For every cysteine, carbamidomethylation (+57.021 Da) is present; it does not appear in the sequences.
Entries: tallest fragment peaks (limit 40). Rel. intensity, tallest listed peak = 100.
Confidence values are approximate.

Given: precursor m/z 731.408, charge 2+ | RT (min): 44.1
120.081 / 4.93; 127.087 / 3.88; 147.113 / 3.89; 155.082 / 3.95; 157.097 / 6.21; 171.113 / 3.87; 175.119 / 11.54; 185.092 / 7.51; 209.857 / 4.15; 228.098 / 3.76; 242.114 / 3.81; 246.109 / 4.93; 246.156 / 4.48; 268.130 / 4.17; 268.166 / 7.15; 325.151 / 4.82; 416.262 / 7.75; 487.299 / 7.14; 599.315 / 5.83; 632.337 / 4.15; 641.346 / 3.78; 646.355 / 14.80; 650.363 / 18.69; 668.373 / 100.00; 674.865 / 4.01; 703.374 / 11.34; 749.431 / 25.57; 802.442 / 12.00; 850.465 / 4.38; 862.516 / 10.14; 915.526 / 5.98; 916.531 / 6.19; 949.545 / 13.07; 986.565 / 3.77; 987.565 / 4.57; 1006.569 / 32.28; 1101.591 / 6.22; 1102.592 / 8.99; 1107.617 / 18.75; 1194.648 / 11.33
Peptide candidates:
- LGPSTGSIVYAAVAR [0.99]
Molecular formula: C65H108N18O20
Calculated monoisotopic mass: 1460.7987 Da
Matched intensity: 51%
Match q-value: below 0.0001
From protein: Cyanophycin synthetase (cphA, Q0KDK0)
Taxon: Cupriavidus necator
Measured neutral mass: 1460.801 Da
Labelled peaks:
127.09	int GP-CO
155.08	int GP
157.10	int PS-CO
171.11	b2
175.12	y1
185.09	int PS
242.11	int GPS
246.16	y2
268.17	b3
416.26	y4
487.30	y5
646.36	y13²⁺
650.36	y6
674.87	y14²⁺
749.43	y7
862.52	y8
949.55	y9
1006.57	y10
1107.62	y11
1194.65	y12
Apparently also in the isolation window: SGTIDALVATDVAAR (2+, m/z 730.39): b3 246.11, y6 632.34, y7 703.37, y8 802.44, y9 915.53, y10 986.57, y11 1101.59

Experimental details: The sample comes from Cupriavidus necator H16. Experimental condition: strain: H16 (DSM 428); genome: GCA_000009285.2; material: whole cells; setting: chemostat steady state; medium: minimal medium, ammonium limitation (fructose carbon source); dilution rate: 0.25 per hour. Proteolysis was carried out with trypsin. Spectra from Q Exactive HF, fragmentation method HCD.